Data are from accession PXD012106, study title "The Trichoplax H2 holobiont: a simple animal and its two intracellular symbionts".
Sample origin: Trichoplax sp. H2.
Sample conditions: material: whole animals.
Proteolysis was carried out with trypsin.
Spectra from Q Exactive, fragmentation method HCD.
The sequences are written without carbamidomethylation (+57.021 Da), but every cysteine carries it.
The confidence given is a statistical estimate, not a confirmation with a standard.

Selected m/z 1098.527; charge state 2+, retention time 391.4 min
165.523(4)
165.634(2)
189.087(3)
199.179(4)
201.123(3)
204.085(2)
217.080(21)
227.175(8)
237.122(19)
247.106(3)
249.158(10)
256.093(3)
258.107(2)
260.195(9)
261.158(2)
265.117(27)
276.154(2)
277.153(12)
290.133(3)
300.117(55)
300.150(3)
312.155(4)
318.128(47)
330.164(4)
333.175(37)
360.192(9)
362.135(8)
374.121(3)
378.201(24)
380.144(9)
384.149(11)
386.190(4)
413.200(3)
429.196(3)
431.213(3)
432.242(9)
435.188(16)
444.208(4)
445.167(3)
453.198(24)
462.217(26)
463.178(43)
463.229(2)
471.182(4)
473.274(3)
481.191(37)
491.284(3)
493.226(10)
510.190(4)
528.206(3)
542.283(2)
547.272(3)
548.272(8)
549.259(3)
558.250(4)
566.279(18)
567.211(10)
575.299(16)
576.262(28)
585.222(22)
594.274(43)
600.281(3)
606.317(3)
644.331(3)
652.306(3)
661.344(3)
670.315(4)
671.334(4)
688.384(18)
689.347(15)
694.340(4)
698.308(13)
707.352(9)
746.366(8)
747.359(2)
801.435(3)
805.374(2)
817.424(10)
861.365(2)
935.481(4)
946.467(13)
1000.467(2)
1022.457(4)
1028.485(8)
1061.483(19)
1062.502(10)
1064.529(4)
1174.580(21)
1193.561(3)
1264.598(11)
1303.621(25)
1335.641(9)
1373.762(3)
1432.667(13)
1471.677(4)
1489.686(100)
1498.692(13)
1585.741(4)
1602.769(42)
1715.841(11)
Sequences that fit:
* TDTYILGEEIDEELLEGEK, 0.99
Mods: none | Molecular formula: C95H150N20O39 | Calculated monoisotopic mass: 2195.0369 Da | Bond coverage: 16 of 18 | Protein: Lipocalin/cytosolic fatty-acid binding domain-containing protein (TRIADDRAFT_59085, B3S4H3) | Neutral mass: 2195.039 Da
Peak assignments:
y2: 276.15
y3: 333.18
y4: 462.22
y5: 575.30
y6: 688.38
y7: 817.42
y8: 946.47
y9: 1061.48
y10: 1174.58
y11: 1303.62
y11++: 652.31
y12: 1432.67
y13: 1489.69
y14: 1602.77
y15: 1715.84
b2: 217.08
b3: 318.13
b4: 481.19
b5: 594.27
b6: 707.35
b9: 1022.46
y4-H2O: 444.21
y13-H2O: 1471.68
y14-NH3: 1585.74
b3-H2O: 300.12
b4-H2O: 463.18
b5-H2O: 576.26
b6-H2O: 689.35
b7-H2O: 746.37
a2: 189.09
a3: 290.13
a4: 453.20
a5: 566.28
int IL-CO: 199.18
int IL: 227.18
int TY-CO: 237.12
int TY-H2O: 247.11
int YI-CO: 249.16
int TY: 265.12
int YI: 277.15
int TYI-H2O: 360.19
int DTY-H2O: 362.14
int TYI: 378.20
int DTY: 380.14
int LGEE: 429.20
int TYIL: 491.28
int DTYI: 493.23